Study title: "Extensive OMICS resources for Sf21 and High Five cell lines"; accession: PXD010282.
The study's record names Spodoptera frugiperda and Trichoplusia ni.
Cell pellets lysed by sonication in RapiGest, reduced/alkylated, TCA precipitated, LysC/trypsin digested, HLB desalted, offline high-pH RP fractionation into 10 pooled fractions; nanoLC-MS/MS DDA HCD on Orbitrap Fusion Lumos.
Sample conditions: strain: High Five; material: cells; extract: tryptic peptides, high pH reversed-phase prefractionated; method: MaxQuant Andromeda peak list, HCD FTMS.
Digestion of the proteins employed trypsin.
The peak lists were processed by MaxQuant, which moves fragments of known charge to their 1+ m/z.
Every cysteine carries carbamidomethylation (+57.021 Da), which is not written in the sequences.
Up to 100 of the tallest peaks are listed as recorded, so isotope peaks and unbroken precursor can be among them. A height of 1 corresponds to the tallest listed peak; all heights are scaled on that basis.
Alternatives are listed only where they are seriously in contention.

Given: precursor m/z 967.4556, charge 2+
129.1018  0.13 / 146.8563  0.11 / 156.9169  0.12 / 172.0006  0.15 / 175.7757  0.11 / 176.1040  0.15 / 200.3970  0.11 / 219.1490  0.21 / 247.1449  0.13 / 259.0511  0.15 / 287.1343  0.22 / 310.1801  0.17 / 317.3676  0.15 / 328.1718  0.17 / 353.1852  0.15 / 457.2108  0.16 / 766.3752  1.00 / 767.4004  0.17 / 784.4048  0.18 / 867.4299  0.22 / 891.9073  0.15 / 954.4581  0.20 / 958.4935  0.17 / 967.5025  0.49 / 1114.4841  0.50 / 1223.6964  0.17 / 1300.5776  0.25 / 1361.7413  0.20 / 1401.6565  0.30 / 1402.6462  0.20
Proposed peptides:
1) VFTGQTSVCSTPMVEYK, 99%
Chemical formula: C84H132N20O28S2; Calculated mass: 1932.8961 Da; Mass error: +0.3 ppm; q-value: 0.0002; Observed mass: 1932.897 Da; Residues whose order the peaks leave open: V1-F2, T3-Q5, S7-V8, P12-E15, Y16-K17
Peaks accounted for: 766.3752 -> y6, 1114.4841 -> y9, 1401.6565 -> y12, 1300.5776 -> y11, 867.4299 -> y7, 287.1343 -> internal-TGQ, 219.1490 -> a2, 954.4581 -> y8, 310.1801 -> y2, 328.1718 -> internal-PMV, 457.2108 -> internal-PMVE, 129.1018 -> y1-H2O, 247.1449 -> b2